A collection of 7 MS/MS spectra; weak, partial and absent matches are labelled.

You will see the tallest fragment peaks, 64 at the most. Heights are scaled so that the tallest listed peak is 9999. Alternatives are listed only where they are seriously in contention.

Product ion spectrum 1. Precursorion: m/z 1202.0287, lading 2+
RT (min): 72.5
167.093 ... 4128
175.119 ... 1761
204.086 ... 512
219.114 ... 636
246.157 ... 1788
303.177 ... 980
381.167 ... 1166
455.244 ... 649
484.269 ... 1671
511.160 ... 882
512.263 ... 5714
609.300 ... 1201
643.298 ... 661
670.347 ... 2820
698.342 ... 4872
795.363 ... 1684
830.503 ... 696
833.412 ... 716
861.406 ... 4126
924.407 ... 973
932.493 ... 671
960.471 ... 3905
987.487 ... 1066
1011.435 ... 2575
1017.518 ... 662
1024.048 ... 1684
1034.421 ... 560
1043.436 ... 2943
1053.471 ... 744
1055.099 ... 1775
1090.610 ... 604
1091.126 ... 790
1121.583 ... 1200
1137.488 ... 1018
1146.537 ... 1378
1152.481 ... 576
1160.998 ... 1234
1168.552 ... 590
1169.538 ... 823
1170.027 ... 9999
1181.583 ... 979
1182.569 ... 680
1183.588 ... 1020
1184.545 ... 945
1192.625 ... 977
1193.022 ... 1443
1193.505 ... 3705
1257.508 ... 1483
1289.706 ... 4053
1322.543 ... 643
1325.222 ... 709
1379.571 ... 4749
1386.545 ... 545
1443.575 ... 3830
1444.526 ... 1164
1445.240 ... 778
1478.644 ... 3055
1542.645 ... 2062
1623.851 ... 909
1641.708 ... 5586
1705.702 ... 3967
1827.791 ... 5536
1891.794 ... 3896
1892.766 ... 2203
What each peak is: y1 +R 175.12 | y2 +A 246.16 | y5 +FSE 609.30 | y7 +GE 795.36 | y8 +E 924.41 | y11 +GM[Oxidation]E 1257.51 | y12 +E 1386.55 | y13 +G 1443.58 | y14 +V 1542.65 | y15 +Y 1705.70 | y16 +W 1891.79 | y17²⁺ +H[Carbamidomethyl] 1043.44 | b2 +AF 219.11 | b4 +VH[Carbamidomethyl] 512.26 | b5 +W 698.34 | b6 +Y 861.41 | b7 +V 960.47 | b9 +GE 1146.54 | y13-CH4SO 1379.57 | y14-CH4SO 1478.64 | y15-CH4SO 1641.71 | y16-CH4SO 1827.79 | y17-CH4SO²⁺ 1011.44 | y17-H2O²⁺ 1034.42 | a4 484.27 | a5 670.35 | a6 833.41 | precursor-CH4SO²⁺ 1170.03 | precursor-H2O²⁺ 1193.02 | precursor-NH3²⁺ 1193.51 | H[Carbamidomethyl]W internal 381.17 | VH[Carbamidomethyl]WY internal 643.30
Likeliest peptide: AFVH[Carbamidomethyl]WYVGEGM[Oxidation]EEGEFSEAR, probability 0.90
Modifications: carbamidomethylation on H4 and oxidation on M11
Elemental formula: C107H147N27O35S
Monoisotopic mass: 2402.0274 Da
Precursor mass error: +6.4 ppm
Bonds covered: 13 of 19
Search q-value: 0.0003
Neutral mass: 2402.043 Da

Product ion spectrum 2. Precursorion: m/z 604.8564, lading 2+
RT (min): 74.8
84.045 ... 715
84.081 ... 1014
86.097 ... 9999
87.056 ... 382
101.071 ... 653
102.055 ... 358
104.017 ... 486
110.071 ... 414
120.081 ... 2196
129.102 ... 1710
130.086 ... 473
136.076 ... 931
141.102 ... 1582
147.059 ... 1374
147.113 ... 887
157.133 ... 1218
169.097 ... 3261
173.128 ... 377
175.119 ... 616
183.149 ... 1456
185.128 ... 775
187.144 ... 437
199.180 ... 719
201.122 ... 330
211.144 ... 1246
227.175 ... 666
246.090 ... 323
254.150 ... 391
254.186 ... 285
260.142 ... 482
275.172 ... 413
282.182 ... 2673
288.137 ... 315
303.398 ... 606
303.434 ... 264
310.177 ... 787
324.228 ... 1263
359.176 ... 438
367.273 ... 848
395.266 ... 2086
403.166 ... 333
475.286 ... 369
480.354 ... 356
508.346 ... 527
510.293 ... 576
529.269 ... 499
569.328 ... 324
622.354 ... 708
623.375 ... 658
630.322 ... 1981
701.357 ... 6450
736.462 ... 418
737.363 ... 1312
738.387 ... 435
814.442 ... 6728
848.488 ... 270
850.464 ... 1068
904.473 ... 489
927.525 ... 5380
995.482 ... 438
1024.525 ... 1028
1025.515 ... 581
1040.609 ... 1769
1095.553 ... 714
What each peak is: y1 +R 175.12 | y5 529.27 | y6 +T 630.32 | y7 +A 701.36 | y8 +I 814.44 | y9 +L 927.53 | y10 +I 1040.61 | b2 +AP 169.10 | b3 +I 282.18 | b4 +L 395.27 | b5 +I 508.35 | a2 141.10 | a3 254.19 | a4 367.27 | a5 480.35 | IA-CO internal 157.13 | PI-CO internal 183.15 | IA internal 185.13 | IL-CO internal 199.18 | PI internal 211.14 | IL internal 227.18 | PIL internal 324.23 | immonium L/I 86.10
Likeliest peptide: APILIATD[Dehydrated]VASR, probability 0.60; APILIATDVAS[Dehydrated]R, probability 0.25
Too few site-determining ions to place the modification firmly.
Neutral mass: 1207.698 Da

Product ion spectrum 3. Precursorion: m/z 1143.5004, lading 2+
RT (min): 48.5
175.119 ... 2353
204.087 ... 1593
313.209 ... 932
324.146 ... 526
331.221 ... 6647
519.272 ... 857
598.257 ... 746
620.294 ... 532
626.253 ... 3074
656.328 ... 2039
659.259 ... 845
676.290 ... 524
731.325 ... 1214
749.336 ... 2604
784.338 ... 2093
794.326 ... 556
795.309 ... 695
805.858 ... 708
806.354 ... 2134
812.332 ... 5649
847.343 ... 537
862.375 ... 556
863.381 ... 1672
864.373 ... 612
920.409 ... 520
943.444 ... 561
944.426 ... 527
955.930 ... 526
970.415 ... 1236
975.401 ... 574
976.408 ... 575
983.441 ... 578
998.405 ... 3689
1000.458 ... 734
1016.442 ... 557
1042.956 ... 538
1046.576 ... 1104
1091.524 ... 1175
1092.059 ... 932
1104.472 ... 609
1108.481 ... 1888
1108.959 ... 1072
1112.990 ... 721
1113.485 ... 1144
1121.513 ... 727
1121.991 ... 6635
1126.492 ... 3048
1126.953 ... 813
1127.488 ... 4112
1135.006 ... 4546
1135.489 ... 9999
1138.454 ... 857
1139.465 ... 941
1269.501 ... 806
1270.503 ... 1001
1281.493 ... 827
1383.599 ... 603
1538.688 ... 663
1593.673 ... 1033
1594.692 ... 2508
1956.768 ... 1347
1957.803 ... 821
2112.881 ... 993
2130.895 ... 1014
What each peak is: no ion series assigned
Likeliest peptide: no reliable match
Neutral mass: 2284.986 Da

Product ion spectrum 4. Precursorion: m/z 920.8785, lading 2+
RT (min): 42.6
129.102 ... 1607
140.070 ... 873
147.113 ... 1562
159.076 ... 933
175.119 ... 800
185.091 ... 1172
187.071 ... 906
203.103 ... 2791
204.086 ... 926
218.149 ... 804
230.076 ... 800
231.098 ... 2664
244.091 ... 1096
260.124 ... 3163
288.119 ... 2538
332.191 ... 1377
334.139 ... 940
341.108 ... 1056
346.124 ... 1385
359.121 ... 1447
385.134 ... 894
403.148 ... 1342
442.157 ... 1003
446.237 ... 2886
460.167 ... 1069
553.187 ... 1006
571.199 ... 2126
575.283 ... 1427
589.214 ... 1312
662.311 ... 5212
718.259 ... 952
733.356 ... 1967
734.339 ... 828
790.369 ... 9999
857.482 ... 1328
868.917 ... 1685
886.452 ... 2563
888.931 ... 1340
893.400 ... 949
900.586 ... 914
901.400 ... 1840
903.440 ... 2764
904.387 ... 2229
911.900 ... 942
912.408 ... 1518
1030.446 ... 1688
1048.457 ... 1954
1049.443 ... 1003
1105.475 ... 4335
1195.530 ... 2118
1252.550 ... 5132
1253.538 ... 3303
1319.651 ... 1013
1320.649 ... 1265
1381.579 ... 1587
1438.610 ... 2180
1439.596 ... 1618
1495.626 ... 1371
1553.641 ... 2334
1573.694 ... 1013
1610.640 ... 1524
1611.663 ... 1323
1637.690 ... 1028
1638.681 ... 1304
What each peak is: y1 +K 147.11 | y2 +A 218.15 | y3 +N 332.19 | y4 +N 446.24 | y5 +E 575.28 | y6 +S 662.31 | y7 +A 733.36 | y8 +G 790.37 | y10 +E[Carbamidomethyl]E 1105.48 | y11 +F 1252.55 | y12 +E 1381.58 | y13 +G 1438.61 | y14 +G 1495.63 | y15 +D 1610.64 | b2 +TE 231.10 | b3 +D 346.12 | b4 +G 403.15 | b5 +G 460.17 | b6 +E 589.21 | y1-H2O 129.10 | y9-H2O 901.40 | b4-H2O 385.13 | b5-H2O 442.16 | b6-H2O 571.20 | b7-H2O 718.26 | a2 203.10 | AS internal 159.08 | GE internal 187.07 | DGG internal 230.08 | EN internal 244.09 | ASE internal 288.12 | FE[Carbamidomethyl] internal 334.14 | EDGG internal 359.12
Likeliest peptide: TEDGGEFE[Carbamidomethyl]EGASENNAK, probability 0.60; TEDGGEFEE[Carbamidomethyl]GASENNAK, probability 0.10
Too few site-determining ions to place the modification firmly.
Neutral mass: 1839.742 Da

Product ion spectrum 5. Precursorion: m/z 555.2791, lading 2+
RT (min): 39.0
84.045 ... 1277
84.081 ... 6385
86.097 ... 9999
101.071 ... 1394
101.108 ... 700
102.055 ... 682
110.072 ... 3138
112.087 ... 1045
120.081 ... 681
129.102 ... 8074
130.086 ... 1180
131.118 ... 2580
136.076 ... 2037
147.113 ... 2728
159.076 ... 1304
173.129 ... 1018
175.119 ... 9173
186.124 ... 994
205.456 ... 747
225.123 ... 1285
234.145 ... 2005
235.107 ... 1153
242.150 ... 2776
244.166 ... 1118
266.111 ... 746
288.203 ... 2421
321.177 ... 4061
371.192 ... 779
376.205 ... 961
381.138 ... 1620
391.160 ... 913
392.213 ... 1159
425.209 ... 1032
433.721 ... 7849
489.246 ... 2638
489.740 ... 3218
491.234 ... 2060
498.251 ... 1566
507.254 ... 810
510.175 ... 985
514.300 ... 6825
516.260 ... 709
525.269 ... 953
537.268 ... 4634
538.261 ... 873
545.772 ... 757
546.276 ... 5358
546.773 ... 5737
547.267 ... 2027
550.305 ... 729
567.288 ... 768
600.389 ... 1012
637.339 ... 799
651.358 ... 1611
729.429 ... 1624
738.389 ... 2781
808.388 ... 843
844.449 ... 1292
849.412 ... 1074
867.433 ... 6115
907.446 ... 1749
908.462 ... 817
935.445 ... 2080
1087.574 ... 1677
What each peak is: y1 +R 175.12 | y5 600.39 | y6 +E 729.43 | y7 +D 844.45 | y8²⁺ +D[Cation:Na] 491.23 | b2 +KD[Cation:Na] 266.11 | b3 +D 381.14 | b4 +E 510.18 | b8 935.45 | a1 101.11 | a8 907.45 | precursor-H2O²⁺ 546.28 | precursor-NH3²⁺ 546.77 | immonium E-H2O 84.05 | immonium K-NH3 84.08 | immonium Q 101.07 | immonium E 102.06 | immonium R-NH3 112.09
Likeliest peptide: KDDEVQVVR plus a sodium ion in place of a proton (+21.982 Da), site not determined, probability 0.90
Neutral mass: 1108.544 Da

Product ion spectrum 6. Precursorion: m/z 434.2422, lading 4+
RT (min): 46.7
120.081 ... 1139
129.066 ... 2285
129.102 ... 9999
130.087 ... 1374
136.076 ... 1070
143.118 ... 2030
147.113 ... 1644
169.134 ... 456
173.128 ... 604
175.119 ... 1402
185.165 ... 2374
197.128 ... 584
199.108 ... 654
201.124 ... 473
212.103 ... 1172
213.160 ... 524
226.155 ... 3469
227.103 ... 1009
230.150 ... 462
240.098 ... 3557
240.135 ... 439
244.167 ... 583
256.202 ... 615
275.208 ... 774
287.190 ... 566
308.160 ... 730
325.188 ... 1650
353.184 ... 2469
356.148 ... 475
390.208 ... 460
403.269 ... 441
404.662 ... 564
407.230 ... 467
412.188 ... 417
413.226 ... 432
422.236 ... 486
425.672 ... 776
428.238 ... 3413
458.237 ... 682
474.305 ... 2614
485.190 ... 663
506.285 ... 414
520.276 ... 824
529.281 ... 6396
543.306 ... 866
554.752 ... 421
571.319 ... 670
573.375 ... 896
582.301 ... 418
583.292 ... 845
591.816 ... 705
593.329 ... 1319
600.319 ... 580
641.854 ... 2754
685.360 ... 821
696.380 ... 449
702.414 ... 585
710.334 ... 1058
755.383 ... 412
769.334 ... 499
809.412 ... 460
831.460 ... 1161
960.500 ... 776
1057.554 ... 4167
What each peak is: y1 +K 147.11 | y2 +K 275.21 | y3 +Q 403.27 | y4 +A 474.31 | y5 +V 573.38 | y5²⁺ 287.19 | y6 +E 702.41 | y7 +E 831.46 | y8 +E 960.50 | y9 +P 1057.55 | y9²⁺ 529.28 | y10²⁺ +K 593.33 | y11²⁺ +P 641.85 | y11³⁺ 428.24 | b2 +[Glu->pyro-Glu]-EQ 240.10 | b3 +I 353.18 | y1-H2O 129.10 | y1-NH3 130.09 | y7-H2O²⁺ 407.23 | y9-H2O²⁺ 520.28 | a2 212.10 | a3 325.19 | VP-CO internal 169.13 | IV-CO internal 185.17 | VP internal 197.13 | PE-CO internal 199.11 | IV internal 213.16 | PK internal 226.16 | PE internal 227.10 | PEE internal 356.15 | PEEE internal 485.19 | PKPEEE internal 710.33
Likeliest peptide: [Glu->pyro-Glu]-EQIVPKPEEEVAQKK, probability 0.75
Neutral mass: 1732.940 Da

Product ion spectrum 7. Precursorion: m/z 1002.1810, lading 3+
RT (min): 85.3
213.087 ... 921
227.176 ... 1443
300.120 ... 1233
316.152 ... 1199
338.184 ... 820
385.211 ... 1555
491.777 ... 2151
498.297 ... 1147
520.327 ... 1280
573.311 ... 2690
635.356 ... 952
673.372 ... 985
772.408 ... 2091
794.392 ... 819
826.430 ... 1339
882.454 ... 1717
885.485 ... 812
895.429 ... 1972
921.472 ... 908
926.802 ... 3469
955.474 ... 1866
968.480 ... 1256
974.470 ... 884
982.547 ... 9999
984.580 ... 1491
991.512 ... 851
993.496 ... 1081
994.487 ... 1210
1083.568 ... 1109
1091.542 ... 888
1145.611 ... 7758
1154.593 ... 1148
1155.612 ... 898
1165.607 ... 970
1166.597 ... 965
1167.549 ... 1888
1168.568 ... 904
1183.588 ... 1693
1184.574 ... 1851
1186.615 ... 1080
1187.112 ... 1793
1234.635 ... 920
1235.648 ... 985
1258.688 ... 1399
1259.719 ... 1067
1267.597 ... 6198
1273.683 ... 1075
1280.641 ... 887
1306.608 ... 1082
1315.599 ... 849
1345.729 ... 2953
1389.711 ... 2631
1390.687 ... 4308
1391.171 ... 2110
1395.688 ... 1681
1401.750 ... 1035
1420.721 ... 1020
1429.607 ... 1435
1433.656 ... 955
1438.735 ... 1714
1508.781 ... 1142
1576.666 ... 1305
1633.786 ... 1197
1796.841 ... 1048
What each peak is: y4 520.33 | y5 +D 635.36 | y6 +H 772.41 | y7 +L 885.49 | y8 +P 982.55 | y8²⁺ 491.78 | y9 +Y 1145.61 | y9²⁺ 573.31 | y10 +I 1258.69 | y11 +S 1345.73 | y11²⁺ 673.37 | y20²⁺ 1183.59 | y24²⁺ 1389.71 | y24³⁺ 926.80 | b2 +LI 227.18 | y16-NH3²⁺ 968.48 | b17-H2O²⁺ 921.47 | PDS internal 300.12 | DSI internal 316.15
Likeliest peptide: LIPDSIGKDIEKAC[Trioxidation]QSIYPLHDVFVR, probability 0.30
Neutral mass: 3003.521 Da

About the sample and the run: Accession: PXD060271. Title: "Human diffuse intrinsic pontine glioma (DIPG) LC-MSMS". The specimen is from Homo sapiens. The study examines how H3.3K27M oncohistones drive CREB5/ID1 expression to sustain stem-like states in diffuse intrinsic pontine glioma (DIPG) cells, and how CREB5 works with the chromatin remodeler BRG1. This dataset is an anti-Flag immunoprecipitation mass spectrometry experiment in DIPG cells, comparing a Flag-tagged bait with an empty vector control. Sample details: material: cells; extract: anti-Flag immunoprecipitation. Digestion: trypsin. Precursors were fragmented using HCD; instrument: Q Exactive HF.